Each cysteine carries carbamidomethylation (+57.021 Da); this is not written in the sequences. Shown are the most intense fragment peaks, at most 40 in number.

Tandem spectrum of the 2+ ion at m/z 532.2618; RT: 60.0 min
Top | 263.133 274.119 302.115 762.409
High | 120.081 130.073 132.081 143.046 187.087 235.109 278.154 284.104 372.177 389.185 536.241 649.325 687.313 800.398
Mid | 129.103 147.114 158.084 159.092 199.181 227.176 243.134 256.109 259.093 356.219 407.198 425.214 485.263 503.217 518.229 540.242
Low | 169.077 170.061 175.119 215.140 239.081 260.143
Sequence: DWIIEEMK [0.99]
Modified residues: none | Chemical formula: C48H74N10O15S | Precursor mass error: +3.3 ppm | Backbone bonds with an ion: 6 of 7 | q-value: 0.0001 | Protein's organism: Brucella abortus | Order not fixed by the main ion series: D1-W2
Labelled peaks: 147.11 [y1 +K], 278.15 [y2 +M], 407.20 [y3 +E], 536.24 [y4 +E], 649.33 [y5 +I], 762.41 [y6 +I], 302.12 [b2 +DW], 129.10 [y1-H2O], 260.14 [y2-H2O], 389.19 [y3-H2O], 518.23 [y4-H2O], 284.10 [b2-H2O], 274.12 [a2], 199.18 [internal-II-CO], 215.14 [internal-IE-CO], 227.18 [internal-II], 243.13 [internal-IE], 259.09 [internal-EE], 356.22 [internal-IIE], 372.18 [internal-IEE], 485.26 [internal-IIEE], 503.22 [internal-IEEM], 159.09 [imm W]

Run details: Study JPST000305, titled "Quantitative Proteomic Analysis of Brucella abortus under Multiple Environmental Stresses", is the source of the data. Biological source: Brucella abortus. Cells were washed, sonicated in lysis buffer, then proteins were reduced, alkylated and trypsin-digested in solution. Nano-LC C18, 195 min gradient, Q Exactive HF, data-dependent top-15 HCD, label-free quantification with Proteome Discoverer/SEQUEST. Experimental condition: strain: 104-M; material: cells. Proteolysis was carried out with trypsin.